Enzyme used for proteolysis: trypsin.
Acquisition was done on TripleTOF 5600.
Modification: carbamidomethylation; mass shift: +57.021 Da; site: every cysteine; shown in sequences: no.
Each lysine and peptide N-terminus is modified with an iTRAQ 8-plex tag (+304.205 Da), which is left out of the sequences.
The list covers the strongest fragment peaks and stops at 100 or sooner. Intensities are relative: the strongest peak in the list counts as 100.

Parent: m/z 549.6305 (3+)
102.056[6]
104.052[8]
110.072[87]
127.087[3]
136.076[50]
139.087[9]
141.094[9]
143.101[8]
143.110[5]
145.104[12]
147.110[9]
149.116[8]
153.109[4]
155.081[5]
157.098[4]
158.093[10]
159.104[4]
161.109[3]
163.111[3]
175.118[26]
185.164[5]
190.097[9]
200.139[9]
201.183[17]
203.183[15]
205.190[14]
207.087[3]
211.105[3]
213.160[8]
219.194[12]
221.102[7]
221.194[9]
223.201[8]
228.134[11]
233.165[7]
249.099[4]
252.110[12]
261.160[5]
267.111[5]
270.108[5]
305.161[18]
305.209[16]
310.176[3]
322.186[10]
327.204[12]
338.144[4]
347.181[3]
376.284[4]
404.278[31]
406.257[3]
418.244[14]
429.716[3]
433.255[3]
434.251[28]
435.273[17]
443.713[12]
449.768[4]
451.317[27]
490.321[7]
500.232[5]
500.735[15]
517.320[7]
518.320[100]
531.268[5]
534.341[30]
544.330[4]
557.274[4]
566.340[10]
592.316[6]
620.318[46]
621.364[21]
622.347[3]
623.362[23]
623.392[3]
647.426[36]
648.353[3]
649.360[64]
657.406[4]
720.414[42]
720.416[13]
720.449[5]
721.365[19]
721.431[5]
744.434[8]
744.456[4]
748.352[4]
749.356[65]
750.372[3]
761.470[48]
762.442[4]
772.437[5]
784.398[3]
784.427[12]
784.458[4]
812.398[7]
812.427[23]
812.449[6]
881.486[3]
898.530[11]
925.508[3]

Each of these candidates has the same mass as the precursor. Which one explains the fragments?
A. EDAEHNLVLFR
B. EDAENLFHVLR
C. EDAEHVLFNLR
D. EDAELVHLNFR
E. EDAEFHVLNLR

A, namely EDAEHNLVLFR. b and y ions that find a matching peak: 14 for A, 6 for B, 8 for C, 7 for D and 6 for E.

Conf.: 99%
Peak assignments: 102.056 is Imm-E; 110.072 is Imm-H; 158.093 is y1-NH3; 175.118 is y1; 305.161 is y2-NH3; 322.186 is y2; 327.204 is internal-NLV; 338.144 is internal-AEH; 406.257 is a1; 418.244 is y3-NH3; 434.251 is b1; 435.273 is y3; 443.713 is b5²⁺; 449.768 is y7²⁺; 500.735 is b6²⁺; 517.320 is y4-NH3; 531.268 is b2-H2O; 534.341 is y4; 557.274 is b7²⁺; 592.316 is a3; 620.318 is b3; 647.426 is y5; 721.365 is a4; 744.434 is y6-NH3; 749.356 is b4; 761.470 is y6; 881.486 is y7-NH3; 898.530 is y7